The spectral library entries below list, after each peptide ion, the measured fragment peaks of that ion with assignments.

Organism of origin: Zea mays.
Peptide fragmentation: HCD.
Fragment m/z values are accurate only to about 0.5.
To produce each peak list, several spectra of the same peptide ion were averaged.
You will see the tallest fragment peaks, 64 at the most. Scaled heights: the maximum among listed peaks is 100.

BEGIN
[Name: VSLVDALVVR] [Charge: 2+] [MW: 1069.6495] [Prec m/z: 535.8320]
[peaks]
1) '187.07': 22 <b2>
2) '300.09': 18 <b3>
3) '348.15': 3
4) '356.13': 5 <y3-NH3>
5) '373.20': 9 <y3>
6) '399.18': 10 <b4>
7) '498.16': 3
8) '557.35': 49 <y5>
9) '558.30': 13 <y5+i>
10) '672.39': 100 <y6>
11) '673.34': 33 <y6+i>
12) '694.36': 6
13) '771.40': 68 <y7>
14) '772.41': 27 <y7+i>
15) '831.40': 3
16) '884.53': 34 <y8>
17) '885.47': 16 <y8+i>
18) '953.55': 3 <y9-H2O>
19) '971.52': 33 <y9>
20) '972.51': 19 <y9+i>
21) '1041.51': 7
22) '1042.52': 5
23) '1043.60': 2
END
Match confidence: near certain

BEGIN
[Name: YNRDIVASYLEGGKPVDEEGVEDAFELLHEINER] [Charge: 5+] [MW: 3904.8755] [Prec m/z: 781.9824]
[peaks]
1) '129.47': 74
2) '136.02': 82 <immonium Y>
3) '169.21': 19
4) '175.15': 24 <y1>
5) '186.17': 25
6) '243.20': 21
7) '249.19': 16
8) '277.26': 17
9) '399.36': 33 <y6(2+)>
10) '418.28': 19 <y3>
11) '531.36': 27 <y4>
12) '532.35': 35
13) '549.38': 23 <b4>
14) '603.36': 34
15) '650.66': 19 <y10(2+)>
16) '660.42': 51 <y5>
17) '661.44': 19 <y5+i>
18) '662.44': 33 <b5>
19) '685.75': 16
20) '686.48': 20
21) '702.52': 23
22) '733.48': 18 <a6>
23) '743.68': 36 <y12(2+)>
24) '761.47': 33 <b6>
25) '773.51': 18
26) '774.56': 18
27) '776.45': 17
28) '797.47': 100 <y6>
29) '798.55': 54 <y6+i>
30) '799.54': 25
31) '808.17': 61 <y13(2+) or b22(3+)>
32) '809.11': 21
33) '832.55': 33 <b7>
34) '861.83': 36 <y23(3+)>
35) '885.94': 23 <y15(2+)>
36) '886.69': 24
37) '888.54': 34
38) '889.58': 19
39) '898.88': 34
40) '901.55': 40 <b8-H2O>
41) '902.59': 18 <b8-H2O+i>
42) '904.76': 43 <y24(3+)>
43) '910.53': 61 <y7>
44) '911.58': 29 <y7+i>
45) '919.57': 45 <b8>
46) '920.58': 28 <b8+i>
47) '942.49': 29 <y25(3+)>
48) '974.48': 23
49) '1023.64': 38 <y8>
50) '1024.64': 18 <y8+i>
51) '1054.62': 28 <a9>
52) '1055.66': 19
53) '1072.85': 25 <y18(2+)>
54) '1082.65': 66 <b9>
55) '1083.60': 42 <b9+i>
56) '1084.55': 19
57) '1097.70': 16
58) '1121.62': 16
59) '1152.68': 25 <y9>
60) '1153.78': 16 <y9+i>
61) '1170.90': 84 <y20(2+)>
62) '1171.79': 47
63) '1195.71': 17 <b10>
64) '1299.82': 16 <y10>
END
Match confidence: near certain

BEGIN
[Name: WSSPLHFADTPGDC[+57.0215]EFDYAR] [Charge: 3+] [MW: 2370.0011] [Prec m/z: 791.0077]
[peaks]
1) '201.15': 8
2) '229.18': 9 <y2-NH3>
3) '246.18': 14 <y2 or a2>
4) '270.20': 28
5) '409.33': 56 <y3>
6) '410.29': 13 <y3+i>
7) '471.30': 19
8) '524.36': 25 <y4>
9) '615.47': 100 <y10(2+)>
10) '616.36': 15
11) '653.42': 5 <y5-H2O>
12) '663.42': 7
13) '669.47': 5
14) '671.42': 56 <y5>
15) '672.44': 17 <y5+i>
16) '681.44': 12
17) '708.49': 10 <b6>
18) '740.50': 7
19) '764.52': 10
20) '768.48': 10
21) '800.49': 36 <y6>
22) '801.48': 12 <y6+i>
23) '821.43': 9
24) '855.52': 13 <b7>
25) '869.49': 8
26) '880.56': 19
27) '926.54': 7 <b8>
28) '960.48': 47 <y7>
29) '962.49': 6
30) '1024.54': 11 <b9-NH3>
31) '1025.53': 6 <b9-NH3+i>
32) '1041.56': 19 <b9>
33) '1042.57': 8 <b9+i>
34) '1049.76': 8 <y18(2+)>
35) '1075.51': 26 <y8>
36) '1093.22': 8 <y19(2+)>
37) '1098.60': 9
38) '1107.58': 7
39) '1114.57': 9 <y9-H2O or a10>
40) '1124.63': 14 <b10-H2O>
41) '1125.61': 12 <b10-H2O+i>
42) '1126.61': 4
43) '1132.52': 59 <y9>
44) '1133.53': 28 <y9+i>
45) '1142.59': 23 <b10>
46) '1143.57': 11 <b10+i>
47) '1229.56': 57 <y10>
48) '1230.55': 28 <y10+i>
49) '1231.53': 10
50) '1330.62': 13 <y11>
51) '1331.62': 7 <y11+i>
52) '1445.68': 7 <y12>
53) '1516.68': 9 <y13>
54) '1663.75': 7 <y14>
END
Match confidence: near certain

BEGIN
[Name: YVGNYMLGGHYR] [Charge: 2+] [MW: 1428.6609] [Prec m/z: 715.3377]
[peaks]
1) '129.29': 10
2) '135.99': 100
3) '136.94': 6
4) '159.07': 6
5) '172.17': 6
6) '175.10': 22 <y1>
7) '190.06': 5
8) '215.20': 7
9) '235.15': 85 <a2>
10) '236.09': 7
11) '263.17': 19 <b2>
12) '267.21': 6
13) '271.22': 6
14) '284.21': 11
15) '315.21': 7
16) '320.28': 8
17) '335.20': 14
18) '338.21': 12 <y2>
19) '363.34': 6
20) '373.16': 10
21) '383.37': 6
22) '389.25': 12
23) '401.36': 6
24) '402.35': 7
25) '406.23': 6 <a4>
26) '417.24': 9 <b4-NH3>
27) '434.28': 10 <b4>
28) '475.33': 6 <y3>
29) '497.42': 21
30) '498.36': 7
31) '515.48': 7
32) '532.42': 10 <y4>
33) '552.43': 11
34) '559.48': 6
35) '569.24': 6 <a5>
36) '572.29': 6 <y5-NH3>
37) '584.53': 6 <y10(2+)>
38) '589.40': 65 <y5>
39) '590.35': 19 <y5+i>
40) '597.43': 6 <b5>
41) '671.54': 7
42) '672.53': 6
43) '697.54': 13
44) '698.46': 6
45) '702.49': 62 <y6>
46) '703.48': 15 <y6+i>
47) '707.05': 6
48) '816.45': 5 <y7-NH3>
49) '825.58': 7
50) '833.55': 62 <y7>
51) '834.49': 20 <y7+i>
52) '872.61': 13
53) '882.56': 24
54) '883.55': 7
55) '996.56': 29 <y8>
56) '997.54': 12 <y8+i>
57) '1029.60': 24
58) '1030.63': 8
59) '1110.57': 14 <y9>
60) '1111.68': 6 <y9+i>
61) '1150.64': 16 <y10-NH3>
62) '1151.58': 8 <y10-NH3+i>
63) '1167.59': 96 <y10>
64) '1168.60': 38 <y10+i>
END
Match confidence: near certain